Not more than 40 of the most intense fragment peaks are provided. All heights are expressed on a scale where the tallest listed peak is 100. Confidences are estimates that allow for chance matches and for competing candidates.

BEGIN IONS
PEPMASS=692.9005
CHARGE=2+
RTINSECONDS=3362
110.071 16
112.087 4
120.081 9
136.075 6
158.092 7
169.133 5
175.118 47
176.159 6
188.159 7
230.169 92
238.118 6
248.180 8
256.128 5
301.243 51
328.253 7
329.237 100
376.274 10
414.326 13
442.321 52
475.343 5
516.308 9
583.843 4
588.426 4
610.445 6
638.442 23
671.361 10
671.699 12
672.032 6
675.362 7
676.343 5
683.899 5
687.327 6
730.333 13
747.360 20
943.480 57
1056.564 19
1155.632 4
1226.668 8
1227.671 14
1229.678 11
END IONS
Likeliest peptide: (tmt)-VIPVPGTTSER
Posterior probability: 90%
Modified residues: a TMT 6/10/11-plex tag on the N-terminus
Mass error: -4.3 ppm
Bonds covered: 4 of 10
Protein: Mitochondrial inner membrane m-AAA protease component AFG3L1 (Afg3l1, Q920A7)
Taxon: Mus musculus
Observed mass: 1383.786 Da
Residues the ladder does not order: P3-V4, P5-E10
Interpreted peaks:
b1: 329.237
tag ion: 230.169
y9: 943.480
b2: 442.321
a1: 301.243
y1: 175.118
b4: 638.442
y7: 747.360
y10: 1056.564
y7-NH3: 730.333
a2: 414.326
y1-NH3: 158.092
a4: 610.445
int(PGT-H2O): 238.118
int(PGT): 256.128
parent-H2O²⁺: 683.899
Imm-R-NH3: 112.087

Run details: Species: Mus musculus. The sample: material: CD4+ T cell blasts; extract: streptavidin affinity purification; mixed: p110δ-AviTag vs control pull-down, unstimulated vs TCR-stimulated. The enzyme used for digestion was trypsin. Run on Q Exactive Plus, fragmented with HCD.